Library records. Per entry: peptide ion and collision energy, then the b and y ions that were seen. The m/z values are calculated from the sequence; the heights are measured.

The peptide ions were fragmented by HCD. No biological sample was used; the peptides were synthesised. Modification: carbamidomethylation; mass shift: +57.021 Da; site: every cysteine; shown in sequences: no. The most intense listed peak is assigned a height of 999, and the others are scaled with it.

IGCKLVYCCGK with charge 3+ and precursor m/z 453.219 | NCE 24
171.113: 40 = b2; 344.133: 50 = y5^2; 364.165: 40 = y3; 459.238: 70 = b4; 514.257: 60 = y8^2;
524.196: 110 = y4; 572.323: 40 = b5; 594.272: 180 = y9^2; 622.783: 999 = y10^2; 671.391: 50 = b6;
687.259: 270 = y5; 786.327: 120 = y6; 899.411: 110 = y7; 1027.506: 20 = y8

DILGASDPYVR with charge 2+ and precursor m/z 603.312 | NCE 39
175.119: 140 = y1; 229.118: 200 = b2; 274.187: 20 = y2; 342.202: 20 = b3; 399.224: 20 = b4;
437.251: 10 = y3; 534.303: 999 = y4; 649.330: 30 = y5; 736.362: 70 = y6; 807.400: 50 = y7;
864.421: 250 = y8; 977.505: 80 = y9

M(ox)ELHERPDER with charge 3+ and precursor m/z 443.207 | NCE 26
175.119: 90 = y1; 258.624: 20 = y4^2; 277.085: 150 = b2; 304.162: 719 = y2; 336.675: 100 = y5^2;
390.169: 110 = b3; 401.196: 320 = y6^2; 406.690: 60 = b6^2; 469.726: 869 = y7^2; 512.729: 270 = b8^2;
516.241: 90 = y4; 526.268: 999 = y8^2; 527.228: 30 = b4; 577.251: 30 = b9^2; 590.789: 450 = y9^2;
656.271: 10 = b5

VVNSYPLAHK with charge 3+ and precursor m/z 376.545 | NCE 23
147.113: 70 = y1; 199.144: 290 = b2; 283.176: 290 = y5^2; 284.172: 90 = y2; 313.187: 70 = b3;
355.209: 170 = y3; 364.708: 70 = y6^2; 400.219: 150 = b4; 408.224: 80 = y7^2; 465.246: 629 = y8^2;
468.293: 140 = y4; 514.780: 360 = y9^2; 563.282: 30 = b5; 565.346: 999 = y5; 728.409: 160 = y6;
815.441: 140 = y7; 929.484: 30 = y8

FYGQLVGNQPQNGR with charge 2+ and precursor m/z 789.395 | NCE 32
175.119: 50 = y1; 232.140: 90 = y2; 311.139: 250 = b2; 346.183: 70 = y3; 368.160: 70 = b3;
474.242: 20 = y4; 496.219: 120 = b4; 571.295: 599 = y5; 609.303: 70 = b5; 699.353: 100 = y6;
708.372: 30 = b6; 813.396: 120 = y7; 870.418: 999 = y8; 969.486: 599 = y9; 1082.570: 270 = y10;
1210.629: 30 = y11; 1267.650: 150 = y12

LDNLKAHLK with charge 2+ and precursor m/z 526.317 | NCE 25
147.113: 330 = y1; 229.118: 180 = b2; 260.197: 220 = y2; 343.161: 310 = b3; 396.722: 70 = b7^2;
397.256: 90 = y3; 412.261: 999 = y7^2; 453.264: 130 = b8^2; 456.245: 140 = b4; 468.293: 300 = y4;
469.775: 559 = y8^2; 584.340: 20 = b5; 596.388: 430 = y5; 655.377: 70 = b6; 709.472: 180 = y6;
792.436: 310 = b7; 823.515: 190 = y7; 905.520: 410 = b8; 938.542: 90 = y8

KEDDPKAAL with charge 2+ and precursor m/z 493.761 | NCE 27
132.102: 130 = y1; 203.139: 210 = y2; 258.145: 40 = b2; 274.176: 70 = y3; 357.177: 60 = b6^2;
373.172: 60 = b3; 392.695: 190 = b7^2; 402.271: 20 = y4; 428.214: 380 = b8^2; 488.199: 999 = b4;
499.324: 979 = y5; 585.251: 60 = b5; 614.351: 60 = y6; 713.346: 240 = b6; 729.378: 170 = y7;
784.384: 180 = b7; 855.421: 60 = b8; 858.420: 290 = y8

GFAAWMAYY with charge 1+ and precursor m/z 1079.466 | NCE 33
182.081: 30 = y1; 205.097: 160 = b2; 276.134: 999 = b3; 345.145: 270 = y2; 347.171: 769 = b4;
416.182: 40 = y3; 533.251: 430 = b5; 547.222: 50 = y4; 664.291: 350 = b6; 735.328: 290 = b7;
898.392: 120 = b8

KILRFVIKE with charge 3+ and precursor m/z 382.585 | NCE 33
148.060: 999 = y1; 242.186: 238 = b2; 276.155: 761 = y2; 379.258: 95 = b6^2; 389.239: 95 = y3;
452.784: 190 = y7^2; 509.326: 285 = y8^2; 658.440: 48 = b5; 757.508: 619 = b6; 791.477: 95 = y6;
870.592: 333 = b7; 904.561: 143 = y7

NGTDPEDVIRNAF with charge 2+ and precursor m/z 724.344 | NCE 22
166.086: 140 = y1; 172.072: 130 = b2; 237.123: 60 = y2; 273.119: 190 = b3; 351.166: 40 = y3;
388.146: 649 = b4; 485.199: 30 = b5; 507.267: 340 = y4; 530.775: 410 = y9^2; 588.288: 70 = y10^2;
606.286: 150 = b11^2; 614.242: 50 = b6; 620.352: 250 = y5; 638.812: 80 = y11^2; 641.805: 569 = b12^2;
667.323: 90 = y12^2; 719.420: 110 = y6; 729.269: 50 = b7; 828.337: 90 = b8; 834.447: 100 = y7;
941.421: 80 = b9; 963.489: 40 = y8; 1060.542: 999 = y9; 1097.522: 70 = b10; 1175.569: 320 = y10